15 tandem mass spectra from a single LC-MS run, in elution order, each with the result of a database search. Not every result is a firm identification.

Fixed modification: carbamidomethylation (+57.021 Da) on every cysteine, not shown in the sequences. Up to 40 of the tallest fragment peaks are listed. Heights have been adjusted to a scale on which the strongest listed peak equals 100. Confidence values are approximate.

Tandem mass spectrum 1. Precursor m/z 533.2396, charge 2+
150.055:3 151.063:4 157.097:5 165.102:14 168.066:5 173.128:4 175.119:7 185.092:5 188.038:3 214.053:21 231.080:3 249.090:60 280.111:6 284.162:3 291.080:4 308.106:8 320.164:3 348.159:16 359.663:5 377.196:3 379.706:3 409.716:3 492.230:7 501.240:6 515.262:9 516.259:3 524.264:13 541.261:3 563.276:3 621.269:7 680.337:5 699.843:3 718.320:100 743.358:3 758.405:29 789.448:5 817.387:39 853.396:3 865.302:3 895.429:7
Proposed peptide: TM(ox)VPEDAMR (high)
Chemical formula: C42H72N12O16S2 | Calculated monoisotopic mass: 1064.4631 Da | Source protein: Ribosomal protein RPL27 (TGRH88_068330, A0A7J6K221) | Taxon: Toxoplasma gondii | Neutral mass: 1064.465 Da | Order taken from the database: T1-M2, E5-D6, A7-M8
Marked peaks:
mz,ion
718.32,y6
249.09,b2
817.39,y7
348.16,b3
175.12,y1
621.27,y5
501.24,p-64^2
359.66,y6^2
185.09,b2-64
284.16,b3-64
377.20,y3
320.16,a3
231.08,b2-18

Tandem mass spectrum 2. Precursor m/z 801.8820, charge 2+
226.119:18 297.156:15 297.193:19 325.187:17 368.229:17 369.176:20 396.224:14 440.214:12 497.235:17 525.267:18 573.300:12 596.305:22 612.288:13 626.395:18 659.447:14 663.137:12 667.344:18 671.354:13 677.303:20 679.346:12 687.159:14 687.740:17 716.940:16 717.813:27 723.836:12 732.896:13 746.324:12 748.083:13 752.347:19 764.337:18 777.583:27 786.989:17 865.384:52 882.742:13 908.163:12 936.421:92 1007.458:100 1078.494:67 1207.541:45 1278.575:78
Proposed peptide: VGPAAEAAATSTCGPSR (high)
Chemical formula: C64H107N21O25S | Calculated monoisotopic mass: 1601.7468 Da | Source protein: Hydrolase, NUDIX family protein (TGME49_227450, S8GFM7) | Taxon: Toxoplasma gondii | Neutral mass: 1601.749 Da | Order taken from the database: P3-A4, T12-R17
Marked peaks:
mz,ion
1007.46,y10
936.42,y9
1278.58,y13
1078.49,y11
865.38,y8
1207.54,y12
596.31,b7
677.30,y6
369.18,internal-PAAE
752.35,y16^2
297.19,a4
226.12,internal-GPA
525.27,b6
667.34,b8
764.34,y7
368.23,a5
325.19,b4
297.16,internal-GPAA
396.22,b5
440.21,internal-PAAEA
746.32,y7-18
723.84,y15^2

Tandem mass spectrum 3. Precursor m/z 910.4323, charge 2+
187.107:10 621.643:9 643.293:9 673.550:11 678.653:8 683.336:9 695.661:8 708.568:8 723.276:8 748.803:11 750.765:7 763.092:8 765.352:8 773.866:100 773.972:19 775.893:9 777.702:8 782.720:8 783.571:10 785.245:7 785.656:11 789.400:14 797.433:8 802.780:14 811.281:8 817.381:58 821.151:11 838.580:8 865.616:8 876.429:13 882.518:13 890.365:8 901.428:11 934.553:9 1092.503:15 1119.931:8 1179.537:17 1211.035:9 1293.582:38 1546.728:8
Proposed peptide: SVSPGVNSESSPSDELTK (fairly high)
Chemical formula: C74H122N20O33 | Calculated monoisotopic mass: 1818.8483 Da | Source protein: Uncharacterized protein (TGME49_250820, A0A125YIE5) | Taxon: Toxoplasma gondii | Neutral mass: 1818.850 Da | Order taken from the database: S1-V2, P4-V6, E9-S10, P12-K18
Marked peaks:
mz,ion
773.87,y15^2
817.38,y16^2
1293.58,y12
1179.54,y11
1092.50,y10
789.40,y7
876.43,y8
901.43,p-18^2
187.11,b2
643.29,internal-PSDELT
1546.73,y15
765.35,y15-17^2

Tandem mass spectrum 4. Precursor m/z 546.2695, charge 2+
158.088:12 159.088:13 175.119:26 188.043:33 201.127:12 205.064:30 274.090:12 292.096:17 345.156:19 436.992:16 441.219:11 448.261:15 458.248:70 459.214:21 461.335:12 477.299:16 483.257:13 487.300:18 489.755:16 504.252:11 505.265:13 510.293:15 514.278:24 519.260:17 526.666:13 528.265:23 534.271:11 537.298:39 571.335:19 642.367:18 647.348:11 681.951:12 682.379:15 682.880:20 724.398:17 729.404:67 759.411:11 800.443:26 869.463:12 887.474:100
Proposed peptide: GM(ox)SASALPWR (high)
Chemical formula: C47H74N14O14S | Calculated monoisotopic mass: 1090.5230 Da | Source protein: Ribosomal protein RPS13 (RPS13, A0A125YSG4) | Taxon: Toxoplasma gondii | Neutral mass: 1090.524 Da | Order taken from the database: G1-M2, P8-W9
Marked peaks:
mz,ion
887.47,y8
458.25,y3
729.40,y6
205.06,b2
800.44,y7
175.12,y1
571.34,y4
642.37,y5
292.10,b3
869.46,y8-18

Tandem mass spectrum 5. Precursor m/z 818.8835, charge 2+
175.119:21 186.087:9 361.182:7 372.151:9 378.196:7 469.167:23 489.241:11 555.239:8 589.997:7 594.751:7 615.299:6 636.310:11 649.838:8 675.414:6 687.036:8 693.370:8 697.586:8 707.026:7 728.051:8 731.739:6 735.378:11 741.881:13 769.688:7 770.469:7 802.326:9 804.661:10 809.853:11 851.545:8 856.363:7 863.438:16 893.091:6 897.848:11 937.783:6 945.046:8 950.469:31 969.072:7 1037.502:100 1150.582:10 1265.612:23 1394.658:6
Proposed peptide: GGAGEDISSGAVFQADR (high)
Chemical formula: C67H105N21O27 | Calculated monoisotopic mass: 1635.7489 Da | Source protein: Uncharacterized protein (TGME49_222050, S8GJL0) | Taxon: Toxoplasma gondii | Neutral mass: 1635.752 Da | Order taken from the database: G1-A3, G10-A11, A15-D16
Marked peaks:
mz,ion
1037.50,y10
950.47,y9
469.17,b6-18
1265.61,y12
175.12,y1
863.44,y8
636.31,y5
489.24,y4
735.38,y6
1150.58,y11
186.09,b3
372.15,b5
361.18,y3
1394.66,y13

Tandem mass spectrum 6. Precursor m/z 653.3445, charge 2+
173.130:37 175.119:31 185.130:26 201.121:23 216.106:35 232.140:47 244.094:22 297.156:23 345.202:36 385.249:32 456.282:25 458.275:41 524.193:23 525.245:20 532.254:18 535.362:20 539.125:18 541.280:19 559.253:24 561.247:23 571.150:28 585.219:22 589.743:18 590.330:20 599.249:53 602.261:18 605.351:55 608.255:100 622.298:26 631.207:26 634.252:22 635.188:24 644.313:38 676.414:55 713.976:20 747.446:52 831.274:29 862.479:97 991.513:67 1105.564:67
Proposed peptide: VTNEDAAFIIGR (high)
Chemical formula: C57H92N16O19 | Calculated monoisotopic mass: 1304.6725 Da | Source protein: K Homology domain-containing protein (TGME49_209210, S8FEY2) | Taxon: Toxoplasma gondii | Neutral mass: 1304.674 Da | Order taken from the database: V1-T2, A7-I10
Marked peaks:
mz,ion
862.48,y8
991.51,y9
1105.56,y10
676.41,y6
747.45,y7
232.14,y2
173.13,a2
175.12,y1
201.12,b2
297.16,b3-18

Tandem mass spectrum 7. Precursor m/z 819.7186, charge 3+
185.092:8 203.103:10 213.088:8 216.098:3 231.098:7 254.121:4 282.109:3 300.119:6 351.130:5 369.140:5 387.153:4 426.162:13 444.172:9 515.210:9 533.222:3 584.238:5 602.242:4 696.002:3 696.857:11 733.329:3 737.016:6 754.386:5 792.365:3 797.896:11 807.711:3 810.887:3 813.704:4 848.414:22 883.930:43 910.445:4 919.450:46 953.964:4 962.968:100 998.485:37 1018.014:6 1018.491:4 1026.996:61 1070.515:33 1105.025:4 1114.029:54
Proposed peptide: ETSSGASAATSDLSREDVEELFR (high)
Chemical formula: C100H161N29O43 | Calculated monoisotopic mass: 2456.1303 Da | Source protein: AP2 domain transcription factor AP2XII-1 (AP2XII1, S8EQW3) | Taxon: Toxoplasma gondii | Neutral mass: 2456.134 Da | Order taken from the database: E1-T2, S11-D12, L13-R23
Marked peaks:
mz,ion
962.97,y17^2
1027.00,y19^2
1114.03,y21^2
919.45,y16^2
883.93,y15^2
998.49,y18^2
1070.52,y20^2
848.41,y14^2
696.86,y11^2
797.90,y13^2
203.10,a2
444.17,b5-18
515.21,b6-18
213.09,b2-18
231.10,b2
300.12,b3-18
910.45,y16-18^2
953.96,y17-18^2
387.15,b4-18
1018.49,y8-18
602.24,b7-18
1105.03,y21-18^2
533.22,b6
216.10,internal-SGA

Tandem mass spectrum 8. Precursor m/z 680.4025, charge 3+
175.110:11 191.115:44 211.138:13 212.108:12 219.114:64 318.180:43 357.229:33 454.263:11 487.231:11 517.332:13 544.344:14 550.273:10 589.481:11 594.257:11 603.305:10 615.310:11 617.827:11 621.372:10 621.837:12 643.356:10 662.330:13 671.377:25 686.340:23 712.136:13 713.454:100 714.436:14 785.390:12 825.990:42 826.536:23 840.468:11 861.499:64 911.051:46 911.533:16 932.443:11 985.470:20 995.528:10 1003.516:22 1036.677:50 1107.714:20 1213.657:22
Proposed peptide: AFVAGTAADKAPIIPVSAVLK (fairly high)
Chemical formula: C95H159N23O26 | Calculated monoisotopic mass: 2038.1827 Da | Source protein: protein-synthesizing GTPase (TGME49_235970, A0A125YRD3) | Taxon: Toxoplasma gondii | Neutral mass: 2038.186 Da | Order taken from the database: A1-F2, G5-K10, P12-I13, P15-V16, S17-K21
Marked peaks:
mz,ion
713.45,y7
861.50,y18^2
219.11,b2
1036.68,y10
911.05,y19^2
191.12,a2
318.18,b3
825.99,y17^2
357.23,y7^2
826.54,y8
1213.66,b13
1003.52,b11
1107.71,y11
517.33,y5
454.26,internal-PVSAV

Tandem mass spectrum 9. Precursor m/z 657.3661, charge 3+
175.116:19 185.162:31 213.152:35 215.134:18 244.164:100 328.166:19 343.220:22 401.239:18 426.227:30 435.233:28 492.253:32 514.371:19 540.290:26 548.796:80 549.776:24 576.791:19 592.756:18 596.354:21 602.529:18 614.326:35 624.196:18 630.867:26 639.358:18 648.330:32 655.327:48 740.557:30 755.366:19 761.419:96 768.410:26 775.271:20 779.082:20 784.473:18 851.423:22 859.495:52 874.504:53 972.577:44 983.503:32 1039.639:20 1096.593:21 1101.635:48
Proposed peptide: NRGQAQITNLLFEAAVPK (fairly high)
Chemical formula: C87H144N26O26 | Calculated monoisotopic mass: 1969.0745 Da | Source protein: AP-1 complex subunit gamma (TGME49_313670, A0A125YFF4) | Taxon: Toxoplasma gondii | Neutral mass: 1969.076 Da | Order taken from the database: N1-Q6, F12-V16, P17-K18
Marked peaks:
mz,ion
244.16,y2
761.42,y7
548.80,b10^2
874.50,y8
655.33,b6
1101.64,y10
983.50,b9
492.25,b9^2
426.23,b8-18^2
435.23,b8^2
768.41,b7
1096.59,b10
328.17,b6^2

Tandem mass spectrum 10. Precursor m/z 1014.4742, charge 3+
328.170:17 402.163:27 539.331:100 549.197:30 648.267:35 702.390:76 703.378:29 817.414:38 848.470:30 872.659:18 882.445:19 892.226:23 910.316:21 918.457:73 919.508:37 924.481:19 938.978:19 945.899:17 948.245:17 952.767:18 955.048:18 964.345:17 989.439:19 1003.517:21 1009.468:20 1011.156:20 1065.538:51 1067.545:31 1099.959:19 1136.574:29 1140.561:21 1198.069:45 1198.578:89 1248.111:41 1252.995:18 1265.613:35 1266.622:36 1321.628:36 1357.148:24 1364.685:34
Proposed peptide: SGDAAM(ox)VNMEPSKPM(ox)VVEAFTDYPPLGR (low) or SGDAAM(ox)VNM(ox)EPSKPMVVEAFTDYPPLGR (very low)
Same sequence; the site is what is uncertain.
Source protein: Elongation factor 1-alpha (TGME49_286420, A0A125YKL3) | Taxon: Toxoplasma gondii | Neutral mass: 3040.401 Da
Marked peaks, assuming the first:
mz,ion
539.33,y5
702.39,y6
918.46,y8
1065.54,y9
817.41,y7
1266.62,y11+i
1265.61,y11
648.27,b7
1364.69,y12
549.20,b6
1136.57,y10
402.16,b5
1140.56,y20^2

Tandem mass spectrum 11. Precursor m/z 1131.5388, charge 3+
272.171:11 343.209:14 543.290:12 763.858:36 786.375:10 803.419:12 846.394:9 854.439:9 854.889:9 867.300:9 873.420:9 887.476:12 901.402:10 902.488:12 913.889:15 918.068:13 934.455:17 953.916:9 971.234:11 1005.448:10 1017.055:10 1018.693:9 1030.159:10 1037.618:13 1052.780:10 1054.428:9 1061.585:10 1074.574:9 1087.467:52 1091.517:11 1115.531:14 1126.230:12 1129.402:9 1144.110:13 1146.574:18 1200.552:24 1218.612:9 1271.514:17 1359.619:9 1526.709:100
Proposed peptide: NKQQQLFCVACQTFLPASALGEDQDAEAPR (fairly high)
Chemical formula: C144H226N42O49S2 | Calculated monoisotopic mass: 3391.5925 Da | Source protein: Sjogren's syndrome/scleroderma autoantigen 1 (Autoantigen p27) protein (TGME49_212260, S8GEK6) | Taxon: Toxoplasma gondii | Neutral mass: 3391.595 Da | Order taken from the database: N1-F7, C8-V9, A10-L15, P16-A19, G21-E22, Q24-D25, A26-E27, P29-R30
Marked peaks:
mz,ion
1526.71,y15
1087.47,y10
763.86,y15^2
1200.55,y11
1146.57,b9
343.21,y3
887.48,b7
543.29,y5
272.17,y2
786.38,y7
901.40,y8
1359.62,b11-18

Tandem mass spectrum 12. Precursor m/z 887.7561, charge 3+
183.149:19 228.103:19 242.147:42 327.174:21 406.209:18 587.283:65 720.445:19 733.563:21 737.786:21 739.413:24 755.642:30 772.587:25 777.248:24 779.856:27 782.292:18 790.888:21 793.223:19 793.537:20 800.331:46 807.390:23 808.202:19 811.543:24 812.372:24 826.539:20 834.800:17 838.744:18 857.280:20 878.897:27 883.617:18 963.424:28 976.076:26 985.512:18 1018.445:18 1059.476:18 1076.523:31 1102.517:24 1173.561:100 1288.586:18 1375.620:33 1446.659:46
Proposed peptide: GAIICVGSGASEIASDPLYCAYSATK (fairly high)
Chemical formula: C114H181N29O40S2 | Calculated monoisotopic mass: 2660.2462 Da | Source protein: 3-ketoacyl-CoA reductase, putative (TGME49_271888, S8F1P4) | Taxon: Toxoplasma gondii | Neutral mass: 2660.246 Da | Order taken from the database: G1-I3, I4-E12, P17-L18, Y19-K26
Marked peaks:
mz,ion
1173.56,y10
587.28,y10^2
1446.66,y13
242.15,b3
1375.62,y12
963.42,y8
1102.52,b12
1059.48,y9-17
1288.59,y11

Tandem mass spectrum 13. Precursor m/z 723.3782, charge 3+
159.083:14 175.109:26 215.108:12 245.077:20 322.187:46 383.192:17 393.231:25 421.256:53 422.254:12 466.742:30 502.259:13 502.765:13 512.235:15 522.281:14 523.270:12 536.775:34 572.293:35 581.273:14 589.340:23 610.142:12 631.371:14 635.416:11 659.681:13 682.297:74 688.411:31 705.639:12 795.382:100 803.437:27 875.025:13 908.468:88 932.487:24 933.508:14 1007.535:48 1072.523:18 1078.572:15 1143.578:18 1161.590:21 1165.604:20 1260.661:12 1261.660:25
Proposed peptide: AHLVPAVDEASAVLLCEAFR (high)
Chemical formula: C96H154N26O29S | Calculated monoisotopic mass: 2167.1096 Da | Source protein: Chorein N-terminal domain-containing protein (TGME49_291180, S8F0C5) | Taxon: Toxoplasma gondii | Neutral mass: 2167.113 Da | Order taken from the database: A1-L3, P5-A6, C16-R20
Marked peaks:
mz,ion
795.38,y6
908.47,y7
682.30,y5
421.26,b4
1007.54,y8
322.19,b3
572.29,b12-18^2
536.78,b11-18^2
688.41,b7
466.74,b9^2
803.44,b8
932.49,b9
589.34,b6
1161.59,b12
1165.60,y10
245.08,internal-DE
1143.58,b12-18
383.19,internal-PAVD
1078.57,y9
512.24,internal-PAVDE
502.77,b10^2+i
502.26,b10^2
1260.66,b13

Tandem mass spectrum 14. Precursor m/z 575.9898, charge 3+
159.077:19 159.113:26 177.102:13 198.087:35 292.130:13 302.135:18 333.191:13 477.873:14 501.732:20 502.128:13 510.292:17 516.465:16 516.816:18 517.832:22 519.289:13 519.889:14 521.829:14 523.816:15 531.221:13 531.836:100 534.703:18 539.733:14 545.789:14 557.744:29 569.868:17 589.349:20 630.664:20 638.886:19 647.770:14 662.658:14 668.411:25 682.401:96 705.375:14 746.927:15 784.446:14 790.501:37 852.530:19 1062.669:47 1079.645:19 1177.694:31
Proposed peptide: ASGFSVDPLALLHASLK (fairly high)
Chemical formula: C79H128N20O23 | Calculated monoisotopic mass: 1724.9461 Da | Source protein: RNA polymerase II accessory factor CDC73 (CDC73, A0A125YTY4) | Taxon: Toxoplasma gondii | Neutral mass: 1724.948 Da | Order taken from the database: A1-S2, G3-F4, P8-L9, A10-L11, L12-K17
Marked peaks:
mz,ion
531.84,y10^2
682.40,y13^2
1062.67,y10
198.09,b3-18
1177.69,y11
668.41,y6
589.35,y11^2
852.53,y8
159.08,b2
638.89,y12^2
302.14,internal-SVD
746.93,y14-18^2
784.45,y15^2
292.13,internal-SGF

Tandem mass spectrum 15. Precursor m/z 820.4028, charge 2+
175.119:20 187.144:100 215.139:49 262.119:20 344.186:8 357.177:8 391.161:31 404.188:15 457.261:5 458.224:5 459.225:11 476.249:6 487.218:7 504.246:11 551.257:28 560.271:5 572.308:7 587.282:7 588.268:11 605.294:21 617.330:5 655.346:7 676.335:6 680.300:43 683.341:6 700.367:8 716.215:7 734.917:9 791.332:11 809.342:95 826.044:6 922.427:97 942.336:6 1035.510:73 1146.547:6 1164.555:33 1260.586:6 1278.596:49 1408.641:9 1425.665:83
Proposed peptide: TIFNELLEEFNDR (high)
Chemical formula: C73H110N18O25 | Calculated monoisotopic mass: 1638.7890 Da | Source protein: Dynamin-related protein DRPB (DRPB, A0A125YT62) | Taxon: Toxoplasma gondii | Neutral mass: 1638.791 Da | Order taken from the database: T1-I2, N11-D12
Marked peaks:
mz,ion
187.14,a2
922.43,y7
809.34,y6
1425.67,y11
1035.51,y8
1278.60,y10
215.14,b2
680.30,y5
1164.56,y9
391.16,internal-FNE
551.26,y4
605.29,b5
175.12,y1
262.12,internal-FN
404.19,y3
459.23,b4-17
588.27,b5-17
504.25,internal-IFNE
791.33,y6-18
1408.64,y11-17
357.18,internal-NEL
700.37,b6-18
587.28,b5-18
1146.55,y9-18
1260.59,y10-18
476.25,b4

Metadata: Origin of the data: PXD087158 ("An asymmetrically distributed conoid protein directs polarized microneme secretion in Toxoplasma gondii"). Sample from Toxoplasma gondii ME49. Conditions of this sample: extract: streptavidin enrichment of biotinylated proteins, in-gel tryptic digest. The proteins had been digested by trypsin.